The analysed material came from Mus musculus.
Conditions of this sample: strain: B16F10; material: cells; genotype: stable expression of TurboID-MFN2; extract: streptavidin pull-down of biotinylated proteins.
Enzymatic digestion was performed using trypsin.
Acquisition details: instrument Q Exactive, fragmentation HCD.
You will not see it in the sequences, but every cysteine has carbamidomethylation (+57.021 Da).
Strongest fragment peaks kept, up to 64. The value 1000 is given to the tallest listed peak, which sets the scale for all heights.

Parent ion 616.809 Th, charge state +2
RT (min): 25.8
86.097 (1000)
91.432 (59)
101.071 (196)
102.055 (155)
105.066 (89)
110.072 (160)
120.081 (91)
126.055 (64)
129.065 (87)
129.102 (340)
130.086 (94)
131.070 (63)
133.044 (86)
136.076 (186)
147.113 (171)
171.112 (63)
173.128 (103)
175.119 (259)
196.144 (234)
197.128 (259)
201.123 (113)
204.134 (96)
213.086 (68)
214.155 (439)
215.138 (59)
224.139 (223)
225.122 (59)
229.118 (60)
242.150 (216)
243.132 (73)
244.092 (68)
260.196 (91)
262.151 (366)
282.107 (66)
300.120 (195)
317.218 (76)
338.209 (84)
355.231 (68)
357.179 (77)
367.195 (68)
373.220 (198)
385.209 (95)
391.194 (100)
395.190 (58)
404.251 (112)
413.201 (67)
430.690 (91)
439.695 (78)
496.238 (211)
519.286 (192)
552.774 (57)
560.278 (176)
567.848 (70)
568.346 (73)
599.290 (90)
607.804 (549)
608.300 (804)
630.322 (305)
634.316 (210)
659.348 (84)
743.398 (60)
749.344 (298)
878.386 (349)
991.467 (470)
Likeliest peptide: QLLEDDKESR, probability 0.99
Modified residues: none
Theoretical neutral mass: 1231.6044 Da
Explained intensity: 60%
Bonds covered: 9 of 9
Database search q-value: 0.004
Protein match: Poly [ADP-ribose] polymerase 1 (Parp1, P11103)
Protein's organism: Mus musculus
Explained peaks: 86.097 L/I immonium; 608.300 precursor-NH3++; 607.804 precursor-H2O++; 991.467 y8+; 214.155 a2+; 262.151 y2+; 878.386 y7+; 749.344 y6+; 175.119 y1+; 224.139 b2-H2O+; 242.150 b2+; 496.238 y8++; 634.316 y5+; 101.071 a1+; 519.286 y4+; 102.055 E immonium; 391.194 y3+; 430.690 y7-H2O++; 338.209 b3-NH3+; 439.695 y7++; 243.132 LE internal; 355.231 b3+; 413.201 b7-NH3++; 215.138 LE-CO internal; 225.122 b2-NH3+; 552.774 y9++